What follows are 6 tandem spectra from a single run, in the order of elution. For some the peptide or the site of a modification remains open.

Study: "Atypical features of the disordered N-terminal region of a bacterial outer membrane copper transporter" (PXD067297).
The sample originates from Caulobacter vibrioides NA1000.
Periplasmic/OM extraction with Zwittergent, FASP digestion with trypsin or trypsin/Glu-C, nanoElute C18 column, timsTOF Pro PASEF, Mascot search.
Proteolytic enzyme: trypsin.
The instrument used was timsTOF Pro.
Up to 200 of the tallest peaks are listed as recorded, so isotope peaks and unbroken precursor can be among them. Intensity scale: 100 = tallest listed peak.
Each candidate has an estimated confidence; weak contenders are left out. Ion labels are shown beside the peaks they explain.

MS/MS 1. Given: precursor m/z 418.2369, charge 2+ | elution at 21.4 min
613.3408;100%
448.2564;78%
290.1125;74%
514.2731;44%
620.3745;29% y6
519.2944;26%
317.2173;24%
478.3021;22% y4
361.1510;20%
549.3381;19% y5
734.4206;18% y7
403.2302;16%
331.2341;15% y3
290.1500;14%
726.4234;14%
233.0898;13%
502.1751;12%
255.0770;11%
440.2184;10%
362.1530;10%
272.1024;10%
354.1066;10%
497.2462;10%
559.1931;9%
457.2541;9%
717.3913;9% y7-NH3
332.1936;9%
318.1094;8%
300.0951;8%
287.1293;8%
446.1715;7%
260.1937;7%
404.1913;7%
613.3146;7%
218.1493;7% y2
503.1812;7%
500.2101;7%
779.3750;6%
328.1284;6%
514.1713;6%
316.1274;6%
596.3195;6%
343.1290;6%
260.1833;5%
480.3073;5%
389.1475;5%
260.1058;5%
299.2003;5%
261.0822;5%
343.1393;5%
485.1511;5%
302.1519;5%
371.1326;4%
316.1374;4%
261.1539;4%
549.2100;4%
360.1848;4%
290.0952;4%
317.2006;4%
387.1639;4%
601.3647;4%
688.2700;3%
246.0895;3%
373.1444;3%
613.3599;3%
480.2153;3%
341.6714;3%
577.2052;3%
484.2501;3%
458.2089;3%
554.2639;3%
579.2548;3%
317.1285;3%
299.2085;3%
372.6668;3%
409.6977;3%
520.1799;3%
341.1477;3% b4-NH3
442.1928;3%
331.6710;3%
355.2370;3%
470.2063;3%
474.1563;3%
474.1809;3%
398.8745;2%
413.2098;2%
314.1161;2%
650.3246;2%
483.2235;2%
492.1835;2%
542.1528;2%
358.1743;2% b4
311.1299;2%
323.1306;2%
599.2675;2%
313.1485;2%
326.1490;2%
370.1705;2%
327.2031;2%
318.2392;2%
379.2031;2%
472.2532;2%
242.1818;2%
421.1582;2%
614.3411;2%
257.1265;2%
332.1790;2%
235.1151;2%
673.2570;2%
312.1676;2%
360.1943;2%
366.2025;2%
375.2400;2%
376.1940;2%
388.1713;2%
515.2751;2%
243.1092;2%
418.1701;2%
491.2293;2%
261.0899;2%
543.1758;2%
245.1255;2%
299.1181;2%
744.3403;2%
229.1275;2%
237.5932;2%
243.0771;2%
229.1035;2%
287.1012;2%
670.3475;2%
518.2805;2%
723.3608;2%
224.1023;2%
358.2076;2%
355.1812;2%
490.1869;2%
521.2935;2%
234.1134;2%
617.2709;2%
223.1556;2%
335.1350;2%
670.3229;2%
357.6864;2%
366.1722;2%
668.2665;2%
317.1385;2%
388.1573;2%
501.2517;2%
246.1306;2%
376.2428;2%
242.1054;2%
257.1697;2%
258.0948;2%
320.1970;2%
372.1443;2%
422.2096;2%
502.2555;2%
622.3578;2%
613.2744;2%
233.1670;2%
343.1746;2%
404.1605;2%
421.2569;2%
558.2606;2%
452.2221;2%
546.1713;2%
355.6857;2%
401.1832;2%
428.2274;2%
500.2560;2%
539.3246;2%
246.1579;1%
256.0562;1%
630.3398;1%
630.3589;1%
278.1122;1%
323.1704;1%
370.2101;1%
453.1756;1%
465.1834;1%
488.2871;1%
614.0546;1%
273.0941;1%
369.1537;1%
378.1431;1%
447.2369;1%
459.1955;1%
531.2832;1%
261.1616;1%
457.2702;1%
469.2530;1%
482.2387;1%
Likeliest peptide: TNAAFLAK
Probability correct: 0.90
Other possibilities: none in contention
PTMs: none
Share of listed intensity explained: 11%

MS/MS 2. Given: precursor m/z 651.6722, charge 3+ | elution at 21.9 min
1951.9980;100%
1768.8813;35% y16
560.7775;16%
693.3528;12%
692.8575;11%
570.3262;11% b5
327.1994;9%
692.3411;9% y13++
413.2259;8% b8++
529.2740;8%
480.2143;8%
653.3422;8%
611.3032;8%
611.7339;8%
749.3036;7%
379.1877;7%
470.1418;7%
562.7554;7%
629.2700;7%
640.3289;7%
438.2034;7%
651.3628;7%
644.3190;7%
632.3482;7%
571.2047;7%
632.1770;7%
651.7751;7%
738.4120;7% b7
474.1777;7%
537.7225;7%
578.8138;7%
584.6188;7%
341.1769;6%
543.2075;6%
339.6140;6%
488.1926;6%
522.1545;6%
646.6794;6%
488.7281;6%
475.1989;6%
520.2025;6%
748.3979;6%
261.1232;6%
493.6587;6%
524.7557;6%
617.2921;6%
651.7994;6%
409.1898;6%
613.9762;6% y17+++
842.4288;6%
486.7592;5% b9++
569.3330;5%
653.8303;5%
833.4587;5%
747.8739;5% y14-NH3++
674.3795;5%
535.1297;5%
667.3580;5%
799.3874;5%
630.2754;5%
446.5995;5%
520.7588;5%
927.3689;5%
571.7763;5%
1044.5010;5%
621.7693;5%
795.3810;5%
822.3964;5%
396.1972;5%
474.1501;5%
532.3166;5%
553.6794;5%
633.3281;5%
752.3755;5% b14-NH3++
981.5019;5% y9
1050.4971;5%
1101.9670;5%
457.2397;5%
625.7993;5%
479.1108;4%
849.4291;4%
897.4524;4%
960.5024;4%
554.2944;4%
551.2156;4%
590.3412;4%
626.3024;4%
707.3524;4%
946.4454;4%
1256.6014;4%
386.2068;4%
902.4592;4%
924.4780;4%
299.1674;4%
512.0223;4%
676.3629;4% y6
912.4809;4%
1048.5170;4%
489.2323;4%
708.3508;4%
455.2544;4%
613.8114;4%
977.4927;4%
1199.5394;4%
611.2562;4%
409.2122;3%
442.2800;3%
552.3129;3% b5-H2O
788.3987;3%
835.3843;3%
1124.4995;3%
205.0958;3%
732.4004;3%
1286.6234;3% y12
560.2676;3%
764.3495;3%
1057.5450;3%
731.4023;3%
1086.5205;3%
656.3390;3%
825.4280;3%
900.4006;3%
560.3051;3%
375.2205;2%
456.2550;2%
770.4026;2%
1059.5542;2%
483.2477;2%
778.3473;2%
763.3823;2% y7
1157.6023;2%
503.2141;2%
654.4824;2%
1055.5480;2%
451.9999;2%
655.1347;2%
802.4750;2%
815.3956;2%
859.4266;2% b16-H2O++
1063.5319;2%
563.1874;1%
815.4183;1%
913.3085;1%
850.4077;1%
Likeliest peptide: LAKEQPASFAFSKDSQAK
Probability correct: 0.90
Other possibilities: none in contention
PTMs: none
Share of listed intensity explained: 13%

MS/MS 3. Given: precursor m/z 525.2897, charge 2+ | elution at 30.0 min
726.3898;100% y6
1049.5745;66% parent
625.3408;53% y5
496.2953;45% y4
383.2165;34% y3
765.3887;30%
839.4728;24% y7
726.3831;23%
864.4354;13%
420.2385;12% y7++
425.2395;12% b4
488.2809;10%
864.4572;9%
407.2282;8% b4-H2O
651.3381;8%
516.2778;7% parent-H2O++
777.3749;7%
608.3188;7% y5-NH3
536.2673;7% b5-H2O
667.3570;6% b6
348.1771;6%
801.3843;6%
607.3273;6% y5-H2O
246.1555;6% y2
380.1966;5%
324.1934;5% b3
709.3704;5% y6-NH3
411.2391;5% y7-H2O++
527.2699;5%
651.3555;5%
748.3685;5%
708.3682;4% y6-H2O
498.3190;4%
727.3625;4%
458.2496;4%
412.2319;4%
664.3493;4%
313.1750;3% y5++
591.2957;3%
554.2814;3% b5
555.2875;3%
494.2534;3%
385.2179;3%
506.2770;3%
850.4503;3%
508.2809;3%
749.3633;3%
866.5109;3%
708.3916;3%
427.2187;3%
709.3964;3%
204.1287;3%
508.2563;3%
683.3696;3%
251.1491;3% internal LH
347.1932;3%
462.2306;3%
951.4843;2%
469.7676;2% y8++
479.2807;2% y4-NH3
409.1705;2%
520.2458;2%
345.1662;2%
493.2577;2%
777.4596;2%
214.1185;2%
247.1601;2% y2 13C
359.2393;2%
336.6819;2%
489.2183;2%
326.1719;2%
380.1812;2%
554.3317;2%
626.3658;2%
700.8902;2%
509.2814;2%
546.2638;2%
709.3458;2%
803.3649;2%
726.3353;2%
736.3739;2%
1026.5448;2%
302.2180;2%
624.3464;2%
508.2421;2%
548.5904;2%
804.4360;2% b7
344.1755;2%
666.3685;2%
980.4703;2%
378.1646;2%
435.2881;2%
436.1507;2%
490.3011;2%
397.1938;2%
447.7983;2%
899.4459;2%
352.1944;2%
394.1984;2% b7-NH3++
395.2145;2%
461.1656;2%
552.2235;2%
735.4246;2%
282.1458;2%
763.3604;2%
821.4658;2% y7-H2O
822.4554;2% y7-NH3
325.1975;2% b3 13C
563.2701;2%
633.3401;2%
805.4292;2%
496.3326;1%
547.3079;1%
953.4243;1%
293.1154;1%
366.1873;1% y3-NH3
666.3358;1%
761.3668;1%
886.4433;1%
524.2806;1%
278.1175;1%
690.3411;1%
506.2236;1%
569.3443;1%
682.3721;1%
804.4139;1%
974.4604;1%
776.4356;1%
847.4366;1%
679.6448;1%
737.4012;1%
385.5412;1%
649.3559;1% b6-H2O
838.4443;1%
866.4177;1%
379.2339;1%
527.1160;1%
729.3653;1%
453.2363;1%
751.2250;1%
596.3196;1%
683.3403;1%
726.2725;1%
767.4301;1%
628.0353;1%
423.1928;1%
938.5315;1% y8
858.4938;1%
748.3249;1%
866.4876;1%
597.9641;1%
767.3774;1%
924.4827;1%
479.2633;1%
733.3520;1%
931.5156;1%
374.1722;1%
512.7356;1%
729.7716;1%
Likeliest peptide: [Gln->pyro-Glu]-QVITELHAR
Probability correct: 0.99
Other possibilities: none in contention
PTMs: cyclisation to pyroglutamate on the N-terminus
Share of listed intensity explained: 57%

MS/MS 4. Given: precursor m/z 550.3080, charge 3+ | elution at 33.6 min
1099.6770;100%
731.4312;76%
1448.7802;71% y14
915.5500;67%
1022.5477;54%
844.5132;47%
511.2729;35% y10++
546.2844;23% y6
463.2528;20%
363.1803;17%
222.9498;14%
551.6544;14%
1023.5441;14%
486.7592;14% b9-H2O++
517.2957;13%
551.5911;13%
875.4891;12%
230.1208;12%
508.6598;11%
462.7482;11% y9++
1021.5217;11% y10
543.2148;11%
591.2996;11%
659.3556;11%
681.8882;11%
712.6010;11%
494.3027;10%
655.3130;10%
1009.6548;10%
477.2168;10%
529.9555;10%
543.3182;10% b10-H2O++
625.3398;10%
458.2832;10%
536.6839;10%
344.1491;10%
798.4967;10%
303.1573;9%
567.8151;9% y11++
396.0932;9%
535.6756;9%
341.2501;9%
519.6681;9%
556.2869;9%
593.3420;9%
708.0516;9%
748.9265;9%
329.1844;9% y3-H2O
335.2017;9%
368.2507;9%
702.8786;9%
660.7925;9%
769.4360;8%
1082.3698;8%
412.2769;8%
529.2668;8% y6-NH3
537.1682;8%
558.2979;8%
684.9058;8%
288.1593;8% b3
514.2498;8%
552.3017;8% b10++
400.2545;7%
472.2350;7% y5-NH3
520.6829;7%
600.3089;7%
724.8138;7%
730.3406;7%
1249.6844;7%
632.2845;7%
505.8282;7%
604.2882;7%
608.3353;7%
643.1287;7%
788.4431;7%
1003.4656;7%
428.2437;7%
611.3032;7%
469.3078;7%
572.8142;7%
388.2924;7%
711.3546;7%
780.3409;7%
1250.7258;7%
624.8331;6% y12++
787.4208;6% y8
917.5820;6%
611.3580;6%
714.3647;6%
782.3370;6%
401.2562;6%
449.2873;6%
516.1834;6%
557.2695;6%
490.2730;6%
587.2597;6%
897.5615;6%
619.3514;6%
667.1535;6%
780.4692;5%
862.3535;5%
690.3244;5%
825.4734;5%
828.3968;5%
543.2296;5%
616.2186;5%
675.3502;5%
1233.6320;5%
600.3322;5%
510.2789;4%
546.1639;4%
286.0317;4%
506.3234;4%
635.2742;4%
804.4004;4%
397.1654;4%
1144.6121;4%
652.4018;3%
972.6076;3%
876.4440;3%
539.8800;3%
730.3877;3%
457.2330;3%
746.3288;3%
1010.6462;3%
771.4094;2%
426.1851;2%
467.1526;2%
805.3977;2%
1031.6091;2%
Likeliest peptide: TVSINIPHQLGAAEAK
Probability correct: 0.99
Other possibilities: none in contention
PTMs: none
Share of listed intensity explained: 17%
Probable second peptide in the scan: LAAILDDLKK (2+), giving y3 388.2924, y6 731.4312, b8 825.4734, y7 844.5132, y8 915.5500

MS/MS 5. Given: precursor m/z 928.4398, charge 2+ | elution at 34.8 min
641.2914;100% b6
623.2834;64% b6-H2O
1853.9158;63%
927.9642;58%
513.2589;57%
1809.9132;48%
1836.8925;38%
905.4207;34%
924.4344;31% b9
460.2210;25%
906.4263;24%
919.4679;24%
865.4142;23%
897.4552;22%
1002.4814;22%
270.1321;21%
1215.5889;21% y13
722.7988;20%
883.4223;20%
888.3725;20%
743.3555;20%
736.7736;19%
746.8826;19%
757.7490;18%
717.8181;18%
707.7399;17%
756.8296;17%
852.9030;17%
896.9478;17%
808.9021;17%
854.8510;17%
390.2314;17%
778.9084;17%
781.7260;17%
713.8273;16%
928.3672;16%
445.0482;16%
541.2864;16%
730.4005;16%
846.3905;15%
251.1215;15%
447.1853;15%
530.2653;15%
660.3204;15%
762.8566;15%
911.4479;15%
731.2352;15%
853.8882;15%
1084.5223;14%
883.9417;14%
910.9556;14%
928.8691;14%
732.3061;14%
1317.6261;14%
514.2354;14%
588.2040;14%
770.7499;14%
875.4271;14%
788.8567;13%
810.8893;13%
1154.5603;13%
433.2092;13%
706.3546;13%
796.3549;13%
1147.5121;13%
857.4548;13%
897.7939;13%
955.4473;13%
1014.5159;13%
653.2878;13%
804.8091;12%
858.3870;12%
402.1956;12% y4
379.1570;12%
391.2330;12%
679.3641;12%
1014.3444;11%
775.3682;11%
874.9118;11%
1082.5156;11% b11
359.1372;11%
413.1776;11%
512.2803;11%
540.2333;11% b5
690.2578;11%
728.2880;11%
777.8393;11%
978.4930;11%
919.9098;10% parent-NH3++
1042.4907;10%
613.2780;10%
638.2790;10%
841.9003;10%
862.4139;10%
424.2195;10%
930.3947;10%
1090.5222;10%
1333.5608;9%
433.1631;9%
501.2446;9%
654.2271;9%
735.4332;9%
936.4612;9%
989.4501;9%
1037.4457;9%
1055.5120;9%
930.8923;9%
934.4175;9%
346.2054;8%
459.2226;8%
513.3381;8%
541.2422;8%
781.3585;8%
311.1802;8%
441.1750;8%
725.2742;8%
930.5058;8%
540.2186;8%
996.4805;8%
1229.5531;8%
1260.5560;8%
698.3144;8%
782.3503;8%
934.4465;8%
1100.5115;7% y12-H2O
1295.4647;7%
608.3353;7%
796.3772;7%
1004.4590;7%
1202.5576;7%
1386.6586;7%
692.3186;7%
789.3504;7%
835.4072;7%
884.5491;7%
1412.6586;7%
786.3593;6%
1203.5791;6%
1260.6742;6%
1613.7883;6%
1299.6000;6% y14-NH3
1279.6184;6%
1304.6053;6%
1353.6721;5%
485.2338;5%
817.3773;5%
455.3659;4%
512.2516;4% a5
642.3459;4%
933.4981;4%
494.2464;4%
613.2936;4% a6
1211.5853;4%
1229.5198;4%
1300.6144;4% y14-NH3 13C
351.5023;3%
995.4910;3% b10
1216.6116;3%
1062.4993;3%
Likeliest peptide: GGYVYTPSVASAETASAQP
Probability correct: 0.60
Other possibilities: none in contention

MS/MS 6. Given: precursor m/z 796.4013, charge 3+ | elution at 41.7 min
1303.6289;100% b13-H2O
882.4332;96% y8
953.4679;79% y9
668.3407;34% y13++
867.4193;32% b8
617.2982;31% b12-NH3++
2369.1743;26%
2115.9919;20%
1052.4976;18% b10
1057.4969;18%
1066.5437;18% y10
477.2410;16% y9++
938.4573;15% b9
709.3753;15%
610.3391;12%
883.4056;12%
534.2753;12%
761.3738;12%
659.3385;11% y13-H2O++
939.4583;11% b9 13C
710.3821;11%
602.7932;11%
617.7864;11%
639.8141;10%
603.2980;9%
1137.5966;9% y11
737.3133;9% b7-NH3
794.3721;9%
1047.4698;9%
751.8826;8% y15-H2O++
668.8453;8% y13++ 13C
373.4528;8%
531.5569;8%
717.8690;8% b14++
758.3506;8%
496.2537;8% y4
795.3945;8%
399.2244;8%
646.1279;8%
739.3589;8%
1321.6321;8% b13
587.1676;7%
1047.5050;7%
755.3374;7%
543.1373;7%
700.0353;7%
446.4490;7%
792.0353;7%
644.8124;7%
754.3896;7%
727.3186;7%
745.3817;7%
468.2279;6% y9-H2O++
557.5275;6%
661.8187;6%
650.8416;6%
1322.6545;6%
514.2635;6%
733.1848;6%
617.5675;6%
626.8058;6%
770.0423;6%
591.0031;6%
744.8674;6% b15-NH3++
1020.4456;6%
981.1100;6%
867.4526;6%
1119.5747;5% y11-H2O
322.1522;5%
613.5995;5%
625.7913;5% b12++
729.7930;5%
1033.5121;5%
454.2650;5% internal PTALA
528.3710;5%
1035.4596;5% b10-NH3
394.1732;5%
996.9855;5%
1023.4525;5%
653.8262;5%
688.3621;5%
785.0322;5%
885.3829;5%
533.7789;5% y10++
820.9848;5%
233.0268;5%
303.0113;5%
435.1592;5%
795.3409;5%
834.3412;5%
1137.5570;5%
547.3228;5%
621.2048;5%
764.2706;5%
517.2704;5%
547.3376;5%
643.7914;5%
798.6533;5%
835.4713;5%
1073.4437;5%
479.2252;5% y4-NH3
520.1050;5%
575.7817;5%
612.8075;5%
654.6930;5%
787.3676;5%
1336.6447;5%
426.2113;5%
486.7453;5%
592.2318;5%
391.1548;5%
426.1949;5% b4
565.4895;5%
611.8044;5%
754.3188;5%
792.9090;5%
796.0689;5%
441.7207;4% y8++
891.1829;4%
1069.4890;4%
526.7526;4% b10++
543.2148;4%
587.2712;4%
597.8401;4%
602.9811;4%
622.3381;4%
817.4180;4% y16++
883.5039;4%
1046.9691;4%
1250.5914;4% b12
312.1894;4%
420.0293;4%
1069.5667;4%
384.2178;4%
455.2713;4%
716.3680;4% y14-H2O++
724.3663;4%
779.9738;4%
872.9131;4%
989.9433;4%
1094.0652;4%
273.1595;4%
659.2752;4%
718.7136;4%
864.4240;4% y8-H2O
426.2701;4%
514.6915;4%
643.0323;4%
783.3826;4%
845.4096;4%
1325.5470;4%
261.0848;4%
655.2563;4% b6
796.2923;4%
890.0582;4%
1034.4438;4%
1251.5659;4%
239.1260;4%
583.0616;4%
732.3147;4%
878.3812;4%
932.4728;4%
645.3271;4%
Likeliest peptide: [Gln->pyro-Glu]-QGKEDNVLANPTALADGTLSAYR
Probability correct: 0.90
Other possibilities: none in contention
PTMs: cyclisation to pyroglutamate on the N-terminus
Share of listed intensity explained: 44%